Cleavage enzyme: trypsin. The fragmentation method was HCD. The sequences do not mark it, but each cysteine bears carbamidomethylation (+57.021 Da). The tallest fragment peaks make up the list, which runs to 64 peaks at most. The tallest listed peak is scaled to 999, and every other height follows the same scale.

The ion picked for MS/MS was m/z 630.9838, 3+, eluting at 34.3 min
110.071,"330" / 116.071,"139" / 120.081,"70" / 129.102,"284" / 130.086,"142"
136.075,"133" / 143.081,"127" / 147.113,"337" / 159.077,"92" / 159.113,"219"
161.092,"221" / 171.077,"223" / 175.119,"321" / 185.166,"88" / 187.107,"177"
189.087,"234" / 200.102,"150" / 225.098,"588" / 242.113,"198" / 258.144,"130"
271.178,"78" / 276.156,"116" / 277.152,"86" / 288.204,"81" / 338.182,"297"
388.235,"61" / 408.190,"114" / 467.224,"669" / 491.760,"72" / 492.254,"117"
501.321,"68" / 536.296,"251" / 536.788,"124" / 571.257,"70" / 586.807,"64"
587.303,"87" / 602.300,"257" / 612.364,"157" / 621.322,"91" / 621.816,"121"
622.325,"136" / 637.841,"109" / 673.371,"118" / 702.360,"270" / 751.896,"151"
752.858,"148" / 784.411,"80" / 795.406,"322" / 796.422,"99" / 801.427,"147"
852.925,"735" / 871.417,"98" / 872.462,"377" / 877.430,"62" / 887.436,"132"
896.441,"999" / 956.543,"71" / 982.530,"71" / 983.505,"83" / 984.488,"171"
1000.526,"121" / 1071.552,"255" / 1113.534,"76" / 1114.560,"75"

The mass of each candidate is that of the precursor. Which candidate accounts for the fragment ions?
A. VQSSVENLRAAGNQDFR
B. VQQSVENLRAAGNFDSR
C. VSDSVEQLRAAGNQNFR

C, that is, VSDSVEQLRAAGNQNFR. Matches among the b and y ions: 2 for A, 2 for B and 9 for C.

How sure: high, 99%
Annotation:
  896.441 y16^2
  852.925 y15^2
  795.406 y14^2
  175.119 y1
  702.360 y12^2
  159.113 a2
  187.107 b2
  751.896 y13^2
  200.102 internal AAG
  887.436 y16-18^2
  637.841 y11^2
  120.081 immonium F
  877.430 y8